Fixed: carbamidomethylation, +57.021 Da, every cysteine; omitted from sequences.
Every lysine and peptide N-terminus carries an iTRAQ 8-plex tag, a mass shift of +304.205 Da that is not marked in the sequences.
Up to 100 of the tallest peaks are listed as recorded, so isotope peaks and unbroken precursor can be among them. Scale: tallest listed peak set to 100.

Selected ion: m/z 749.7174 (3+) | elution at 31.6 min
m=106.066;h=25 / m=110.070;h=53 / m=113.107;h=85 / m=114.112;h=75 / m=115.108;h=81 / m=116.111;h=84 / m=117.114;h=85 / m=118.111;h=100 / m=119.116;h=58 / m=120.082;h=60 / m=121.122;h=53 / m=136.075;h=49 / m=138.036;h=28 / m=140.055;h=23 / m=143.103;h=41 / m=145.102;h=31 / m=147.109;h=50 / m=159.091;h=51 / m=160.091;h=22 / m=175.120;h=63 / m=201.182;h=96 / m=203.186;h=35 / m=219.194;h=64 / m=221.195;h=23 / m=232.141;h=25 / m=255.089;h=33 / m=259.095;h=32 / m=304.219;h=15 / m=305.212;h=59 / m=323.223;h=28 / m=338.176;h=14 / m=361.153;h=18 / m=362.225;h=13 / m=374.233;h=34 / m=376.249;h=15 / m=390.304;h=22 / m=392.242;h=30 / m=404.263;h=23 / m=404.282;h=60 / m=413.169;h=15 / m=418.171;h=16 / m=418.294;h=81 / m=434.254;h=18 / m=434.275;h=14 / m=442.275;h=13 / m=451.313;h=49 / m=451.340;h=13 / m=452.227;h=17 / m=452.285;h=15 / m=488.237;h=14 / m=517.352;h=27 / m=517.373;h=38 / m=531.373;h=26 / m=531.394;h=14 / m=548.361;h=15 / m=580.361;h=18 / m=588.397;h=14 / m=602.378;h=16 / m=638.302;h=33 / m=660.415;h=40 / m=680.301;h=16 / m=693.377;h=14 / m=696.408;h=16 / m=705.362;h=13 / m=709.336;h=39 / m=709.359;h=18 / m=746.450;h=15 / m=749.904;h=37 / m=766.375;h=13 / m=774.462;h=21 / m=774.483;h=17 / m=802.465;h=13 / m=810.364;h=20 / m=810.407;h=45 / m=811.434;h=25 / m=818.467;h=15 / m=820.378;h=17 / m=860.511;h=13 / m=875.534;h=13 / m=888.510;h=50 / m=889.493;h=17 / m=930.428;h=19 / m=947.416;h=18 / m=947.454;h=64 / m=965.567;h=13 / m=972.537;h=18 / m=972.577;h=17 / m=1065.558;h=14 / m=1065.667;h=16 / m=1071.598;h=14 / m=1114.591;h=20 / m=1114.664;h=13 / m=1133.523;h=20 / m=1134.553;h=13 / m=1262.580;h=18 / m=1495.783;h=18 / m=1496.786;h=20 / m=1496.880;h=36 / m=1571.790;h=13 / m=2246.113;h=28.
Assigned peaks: 175.120 (y1 +R), 338.176 (y2 +Y), 452.227 (y3 +N), 638.302 (y4 +W), 709.336 (y5 +A), 947.454 (y7 +HT), 1133.523 (y8 +W), 1262.580 (y9 +E), 680.301 (y10^2+ +P), 418.294 (b1 +L), 531.373 (b2 +L), 660.415 (b3 +E), 774.462 (b4 +N), 888.510 (b5 +N), 1114.591 (b7 +PE), 930.428 (y7-NH3), 390.304 (a1), 860.511 (a5), 110.070 (Imm-H), 136.075 (Imm-Y), 159.091 (Imm-W), 305.212 (whole tag), 113.107 (reporter), 114.112 (reporter), 115.108 (reporter), 116.111 (reporter), 117.114 (reporter), 118.111 (reporter), 119.116 (reporter), 121.122 (reporter)
Matches:
1. LLENNPEWHTAWNYR | 99%
Modifications: only the fixed ones; Molecular formula: C96[13C]7H147N28[15N]O28; Calculated mass: 2246.1176 Da; Precursor mass error: +5.7 ppm; Share of listed intensity explained: 45%; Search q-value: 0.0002; Precursor neutral mass: 2246.130 Da; Residues the ladder does not order: H9-T10

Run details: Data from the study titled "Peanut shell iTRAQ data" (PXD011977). Sample from Arachis hypogaea. Proteomic identification and quantitation of peanut shells under different treatment conditions. Samples were iTRAQ-labelled, pooled into two multiplexed sets, and each set was separated into high-pH reversed-phase fractions analysed by LC-MS/MS. Proteolysis was carried out with trypsin. The mass spectrometer was TripleTOF 5600.